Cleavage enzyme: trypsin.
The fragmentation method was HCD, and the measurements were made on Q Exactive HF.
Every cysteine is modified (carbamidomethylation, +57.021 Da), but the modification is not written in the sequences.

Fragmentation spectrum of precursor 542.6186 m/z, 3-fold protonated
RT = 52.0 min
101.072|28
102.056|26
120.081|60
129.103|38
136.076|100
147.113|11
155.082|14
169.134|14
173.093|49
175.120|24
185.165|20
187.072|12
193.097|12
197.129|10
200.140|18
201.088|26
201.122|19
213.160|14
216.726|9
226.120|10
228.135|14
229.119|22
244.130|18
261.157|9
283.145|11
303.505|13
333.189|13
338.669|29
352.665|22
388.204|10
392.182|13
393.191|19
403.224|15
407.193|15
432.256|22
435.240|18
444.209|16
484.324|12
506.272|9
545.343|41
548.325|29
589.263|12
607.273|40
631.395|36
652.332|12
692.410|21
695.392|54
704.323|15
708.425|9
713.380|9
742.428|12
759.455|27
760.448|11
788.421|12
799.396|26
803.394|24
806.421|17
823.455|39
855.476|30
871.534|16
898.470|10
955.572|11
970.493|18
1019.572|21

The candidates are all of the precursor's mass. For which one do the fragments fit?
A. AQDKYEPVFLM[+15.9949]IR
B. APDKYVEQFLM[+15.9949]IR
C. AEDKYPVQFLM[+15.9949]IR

C.

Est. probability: 0.99
Annotated peaks: y1 (175.12); y3 (435.24); y4 (548.33); y5 (695.39); y6 (823.46); y8 (1019.57); y11^2 (713.38); b2 (201.09); b4 (444.21); b5 (607.27); b6 (704.32); b6^2 (352.67); b7 (803.39); y4-CH4SO (484.32); y5-CH4SO (631.40); y6-CH4SO (759.46); y6-NH3 (806.42); y8-CH4SO (955.57); b5-H2O (589.26); b7-H2O^2 (393.19); a2 (173.09); int(PV-CO) (169.13); int(PV) (197.13); int(VQ-CO) (200.14); int(VQ) (228.14); int(DK) (244.13); int(DKY) (407.19); immonium Q (101.07); immonium E (102.06); immonium F (120.08); immonium Y (136.08)